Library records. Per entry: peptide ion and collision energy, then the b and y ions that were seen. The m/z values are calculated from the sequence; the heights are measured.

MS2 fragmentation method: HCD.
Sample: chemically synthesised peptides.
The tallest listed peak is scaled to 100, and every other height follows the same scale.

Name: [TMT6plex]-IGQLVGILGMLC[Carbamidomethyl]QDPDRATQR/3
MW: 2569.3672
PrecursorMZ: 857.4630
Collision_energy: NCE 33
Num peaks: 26
175.119 9 y1
303.178 1 y2
316.185 26 y5^2
343.254 8 b1
400.276 2 b2
422.225 100 y7^2
475.262 1 y4
479.739 1 y8^2
528.334 4 b3
631.363 1 y5
641.418 5 b4
740.487 5 b5
774.356 1 y13^2
797.508 5 b6
830.898 1 y14^2
843.443 10 y7
910.592 4 b7
915.951 6 y16^2
965.485 3 y17^2
1022.027 1 y18^2
1023.676 3 b8
1080.698 3 b9
1114.567 8 y20^2
1198.635 2 b20^2
1211.738 2 b10
1727.939 5 b14

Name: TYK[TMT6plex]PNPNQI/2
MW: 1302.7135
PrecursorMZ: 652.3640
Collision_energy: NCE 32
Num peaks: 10
260.160 13 y2
417.240 9 b5^2
465.766 5 b6^2
471.256 41 y4
522.787 9 b7^2
586.817 23 b8^2
622.376 100 b3
682.352 17 y6
833.472 64 b5
1044.568 12 b7

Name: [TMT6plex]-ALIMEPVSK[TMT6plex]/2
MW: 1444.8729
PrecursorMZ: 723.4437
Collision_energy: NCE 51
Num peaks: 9
301.207 100 b1
376.276 8 y1
414.291 69 b2
463.308 14 y2
527.375 26 b3
562.376 3 y3
658.416 6 b4
659.429 8 y4
787.459 2 b5

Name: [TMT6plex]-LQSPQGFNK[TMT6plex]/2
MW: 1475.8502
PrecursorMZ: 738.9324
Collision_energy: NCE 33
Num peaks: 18
343.254 100 b1
376.276 38 y1
460.264 9 y6^2
471.313 96 b2
490.319 32 y2
503.780 2 y7^2
558.345 69 b3
637.387 13 y3
655.398 1 b4
694.409 34 y4
783.456 13 b5
822.467 6 y5
840.478 7 b6
919.520 56 y6
987.546 6 b7
1006.552 24 y7
1101.589 6 b8
1134.610 13 y8